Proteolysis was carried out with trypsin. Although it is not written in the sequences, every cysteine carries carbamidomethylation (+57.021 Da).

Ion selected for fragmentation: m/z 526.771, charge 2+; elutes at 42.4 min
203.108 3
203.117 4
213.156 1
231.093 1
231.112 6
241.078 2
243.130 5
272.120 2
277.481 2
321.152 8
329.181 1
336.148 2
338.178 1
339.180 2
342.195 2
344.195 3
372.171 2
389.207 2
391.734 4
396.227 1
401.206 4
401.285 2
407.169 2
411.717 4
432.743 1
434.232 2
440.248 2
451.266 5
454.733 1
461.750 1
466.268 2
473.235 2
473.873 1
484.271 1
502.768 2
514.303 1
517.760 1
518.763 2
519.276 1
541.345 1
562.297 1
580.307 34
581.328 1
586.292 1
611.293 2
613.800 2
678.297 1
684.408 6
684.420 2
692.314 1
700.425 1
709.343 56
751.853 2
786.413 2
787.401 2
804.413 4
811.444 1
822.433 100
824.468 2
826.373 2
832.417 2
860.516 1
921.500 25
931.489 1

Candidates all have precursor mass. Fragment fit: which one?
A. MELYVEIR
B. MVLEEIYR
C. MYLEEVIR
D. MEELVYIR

Best fit: B
In terms of matched b and y ions, the counts are 1 for A, 10 for B, 1 for C and 2 for D.

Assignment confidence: confident
Matched peaks: 203.117 is a2, 213.156 is internal-VL, 231.112 is b2, 243.130 is internal-LE, 321.152 is y2-NH3, 338.178 is y2, 344.195 is b3, 372.171 is internal-LEE, 411.717 is y6(2+), 434.232 is y3-NH3, 451.266 is y3, 473.235 is b4, 517.760 is p-H2O(2+), 562.297 is y4-H2O, 580.307 is y4, 692.314 is y5-NH3, 709.343 is y5, 804.413 is y6-H2O, 822.433 is y6, 921.500 is y7